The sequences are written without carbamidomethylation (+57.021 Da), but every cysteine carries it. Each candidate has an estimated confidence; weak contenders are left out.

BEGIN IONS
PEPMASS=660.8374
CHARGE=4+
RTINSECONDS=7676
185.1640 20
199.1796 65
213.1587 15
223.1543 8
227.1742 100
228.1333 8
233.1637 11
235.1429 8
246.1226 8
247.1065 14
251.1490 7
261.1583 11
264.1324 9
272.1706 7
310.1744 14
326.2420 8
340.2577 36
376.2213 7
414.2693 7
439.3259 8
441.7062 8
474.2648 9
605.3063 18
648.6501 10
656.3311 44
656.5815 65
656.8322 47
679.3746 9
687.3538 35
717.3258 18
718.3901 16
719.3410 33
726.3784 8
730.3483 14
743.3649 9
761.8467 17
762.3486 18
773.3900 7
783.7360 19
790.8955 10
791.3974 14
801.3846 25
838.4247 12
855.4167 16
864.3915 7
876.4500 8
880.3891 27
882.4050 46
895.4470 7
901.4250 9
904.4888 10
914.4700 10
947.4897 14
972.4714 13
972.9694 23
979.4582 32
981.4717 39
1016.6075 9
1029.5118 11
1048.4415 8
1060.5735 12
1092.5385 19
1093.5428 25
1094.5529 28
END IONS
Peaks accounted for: 310.1744 y2 +YK, 679.3746 y5 +LQQ, 895.4470 y7 +SE, 726.3784 y12++, 790.8955 y13++ +E, 855.4167 y14++ +E, 783.7360 y20+++, 981.4717 b17++, 791.3974 y6-NH3, 730.3483 b6-NH3, 801.3846 b7-NH3, 914.4700 b8-NH3, 972.4714 b17-H2O++, 972.9694 b17-NH3++, 1029.5118 b18-NH3++, 1093.5428 b19-NH3++, 264.1324 a2, 656.3311 precursor-H2O++++, 656.5815 precursor-NH3++++, 656.8322 precursor-NH3++++ 13C
Putative peptide: QYAIRDALEEGRLTESELQQYK
How sure: probable, 90%
Modified residues: none; Formula: C114H182N32O40; Calculated mass: 2639.3191 Da; Precursor error: +0.5 ppm; Explained intensity: 35%; From protein: Envoplakin a (evpla, A0A671YGU6); Taxon: Sparus aurata; Measured neutral mass: 2639.320 Da; Residues whose order the peaks leave open: Q1-Y2, A3-L8, G11-E15, S16-E17, L18-Q20, Y21-K22

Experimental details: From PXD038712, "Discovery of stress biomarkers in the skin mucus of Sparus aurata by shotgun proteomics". The biological source of the sample is Sparus aurata. Recorded for this sample: material: skin mucus; treatment: hypoxia. Proteins were proteolysed with trypsin. Spectra from Q Exactive.